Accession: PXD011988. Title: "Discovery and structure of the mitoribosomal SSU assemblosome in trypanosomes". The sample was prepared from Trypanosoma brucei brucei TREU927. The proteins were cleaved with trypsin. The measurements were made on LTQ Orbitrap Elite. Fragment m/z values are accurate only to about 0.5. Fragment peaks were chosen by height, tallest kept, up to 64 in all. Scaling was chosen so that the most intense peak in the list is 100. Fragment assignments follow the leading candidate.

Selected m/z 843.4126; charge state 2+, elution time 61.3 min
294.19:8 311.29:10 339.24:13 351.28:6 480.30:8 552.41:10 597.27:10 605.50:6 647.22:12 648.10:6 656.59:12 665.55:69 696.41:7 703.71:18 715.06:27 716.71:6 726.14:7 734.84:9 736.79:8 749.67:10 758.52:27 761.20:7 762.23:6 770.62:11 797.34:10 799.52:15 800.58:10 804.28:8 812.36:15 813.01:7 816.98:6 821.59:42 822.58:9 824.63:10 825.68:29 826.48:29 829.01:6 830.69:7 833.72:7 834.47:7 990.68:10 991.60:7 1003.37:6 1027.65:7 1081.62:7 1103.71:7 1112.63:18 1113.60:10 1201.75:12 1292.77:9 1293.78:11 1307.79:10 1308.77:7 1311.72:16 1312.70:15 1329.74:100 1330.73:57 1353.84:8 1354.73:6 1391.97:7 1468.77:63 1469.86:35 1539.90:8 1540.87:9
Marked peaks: no ion series assigned
Rank 1: no reliable match
Precursor neutral mass: 1684.811 Da